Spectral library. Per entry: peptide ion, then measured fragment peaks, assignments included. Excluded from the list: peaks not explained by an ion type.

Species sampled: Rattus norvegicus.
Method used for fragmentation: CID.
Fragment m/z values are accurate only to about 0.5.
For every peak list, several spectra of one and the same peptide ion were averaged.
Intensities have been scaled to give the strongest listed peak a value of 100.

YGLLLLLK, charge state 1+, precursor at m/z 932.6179
BEGIN PEAKS
[373.20, 12.5] "y3"
[419.20, 9.4] "a4"
[447.30, 13.1] "b4"
[486.40, 11.3] "y4"
[532.40, 23.6] "a5"
[560.40, 51.0] "b5"
[599.40, 5.7] "y5"
[645.40, 41.2] "a6"
[655.40, 19.4] "b6-H2O"
[673.40, 100.0] "b6"
[758.50, 20.5] "a7"
[768.50, 24.3] "b7-H2O"
[786.40, 39.2] "b7"
[787.40, 11.5] "b7+i"
[914.50, 13.2] "p-H2O"
END PEAKS
Conf.: 0.99